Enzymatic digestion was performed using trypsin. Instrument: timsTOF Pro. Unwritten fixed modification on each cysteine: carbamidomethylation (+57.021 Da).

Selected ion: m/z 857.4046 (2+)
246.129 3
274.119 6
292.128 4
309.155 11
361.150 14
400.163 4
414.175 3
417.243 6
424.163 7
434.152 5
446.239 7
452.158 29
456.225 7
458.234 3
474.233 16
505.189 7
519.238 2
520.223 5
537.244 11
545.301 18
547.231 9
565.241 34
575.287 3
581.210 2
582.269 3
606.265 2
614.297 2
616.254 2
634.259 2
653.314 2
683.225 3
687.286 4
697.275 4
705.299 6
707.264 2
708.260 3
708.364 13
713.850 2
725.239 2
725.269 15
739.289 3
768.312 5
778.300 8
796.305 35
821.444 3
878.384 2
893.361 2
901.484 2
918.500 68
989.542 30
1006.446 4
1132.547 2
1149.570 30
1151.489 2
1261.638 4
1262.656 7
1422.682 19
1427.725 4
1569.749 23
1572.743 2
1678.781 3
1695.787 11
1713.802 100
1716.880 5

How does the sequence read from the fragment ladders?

Given a precursor m/z of 857.4046 and a charge of 2+, the neutral mass equals 1712.795 Da.

The y-ion series, read from the C-terminus, with a start of 19.018 (water plus a proton):
y 417.243: +398.225 = a gap of unknown composition
y 545.301: +128.058 = Q
y 708.364: +163.063 = Y
y 821.444: +113.080 = L/I
y 918.500: +97.056 = P
y 989.542: +71.042 = A
y 1149.570: +160.028 = C(+57.02)
y 1262.656: +113.086 = L/I
y 1422.682: +160.026 = C(+57.02)
y 1569.749: +147.067 = F
Gap between the last y ion and the whole peptide (MH+): 144.05 = a gap (could be G + S, in either order)

From a start of one proton (1.007), the b ions read from the N-terminal end:
b 292.128: +291.121 = a gap (could be Q + Y, in either order)
b 452.158: +160.030 = C(+57.02)
b 565.241: +113.083 = L/I
b 725.269: +160.028 = C(+57.02)
b 796.305: +71.036 = A
b 893.361: +97.056 = P
b 1006.446: +113.085 = L/I

So far the sequence reads <gap 144.05>FCLCAPLYQ<gap 398.225>, with masses in place of the unread parts. Read L as L or I.

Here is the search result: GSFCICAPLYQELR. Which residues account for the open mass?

- GS: calculated 144.053, observed 144.05
- ELR: calculated 398.228, observed 398.225
Peptide mass: 1712.801 Da (calculated).

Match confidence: 99%
Explained peaks: 274.119: b3-H2O+; 292.128: b3+; 417.243: y3+; 424.163: a4+; 434.152: b4-H2O+; 452.158: b4+; 505.189: int. CICA; 537.244: a5+; 545.301: y4+; 547.231: b5-H2O+; 565.241: b5+; 575.287: y9++; 697.275: a6+; 707.264: b6-H2O+; 708.364: y5+; 725.269: b6+; 768.312: a7+; 778.300: b7-H2O+; 796.305: b7+; 821.444: y6+; 893.361: b8+; 918.500: y7+; 989.542: y8+; 1006.446: b9+; 1132.547: y9-NH3+; 1149.570: y9+; 1151.489: b10-H2O+; 1262.656: y10+; 1422.682: y11+; 1569.749: y12+; 1713.802: p+